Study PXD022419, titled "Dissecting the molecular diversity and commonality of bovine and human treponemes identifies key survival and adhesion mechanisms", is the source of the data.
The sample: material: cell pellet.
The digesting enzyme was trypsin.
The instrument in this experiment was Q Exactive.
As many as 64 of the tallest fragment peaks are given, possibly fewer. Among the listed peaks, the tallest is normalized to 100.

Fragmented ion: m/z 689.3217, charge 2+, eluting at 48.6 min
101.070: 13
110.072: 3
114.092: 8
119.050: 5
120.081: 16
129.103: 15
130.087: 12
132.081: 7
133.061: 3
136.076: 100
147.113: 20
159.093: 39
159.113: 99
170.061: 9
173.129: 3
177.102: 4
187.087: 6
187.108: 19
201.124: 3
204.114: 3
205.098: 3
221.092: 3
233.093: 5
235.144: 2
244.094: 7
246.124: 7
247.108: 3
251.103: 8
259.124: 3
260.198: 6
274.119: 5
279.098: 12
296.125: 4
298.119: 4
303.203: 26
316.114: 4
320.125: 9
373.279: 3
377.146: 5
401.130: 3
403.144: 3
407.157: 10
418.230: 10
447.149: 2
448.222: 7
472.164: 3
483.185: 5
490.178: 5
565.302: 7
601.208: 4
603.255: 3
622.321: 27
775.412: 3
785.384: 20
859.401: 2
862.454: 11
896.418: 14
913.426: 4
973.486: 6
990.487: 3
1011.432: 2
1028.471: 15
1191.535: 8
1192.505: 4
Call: SVYDQYGFDGVK, probability 0.99
Chemical formula: C63H88N14O21 | Monoisotopic mass: 1376.6248 Da | Mass error: +2.9 ppm | Matched intensity: 72% | Cleavages seen: 8 of 11 | Protein match: Chaperone protein DnaJ (dnaJ, A0AA87TFE9) | Residues the ladder does not order: S1-V2, D4-Q5, G10-V11
Peak labels: 101.070 [Imm-Q], 120.081 [Imm-F], 129.103 [y1-H2O], 130.087 [y1-NH3], 136.076 [Imm-Y], 147.113 [y1], 159.113 [a2], 177.102 [GF-CO internal], 187.108 [b2], 205.098 [GF internal], 221.092 [YG internal], 244.094 [DQ internal], 251.103 [YD-CO internal], 279.098 [YD internal], 303.203 [y3], 320.125 [GFD internal], 377.146 [GFDG internal], 407.157 [YDQ internal], 418.230 [y4], 448.222 [y8-H2O(2+)], 483.185 [YGFD internal], 565.302 [y5], 622.321 [y6], 785.384 [y7], 896.418 [y8-NH3], 1028.471 [y9], 1191.535 [y10]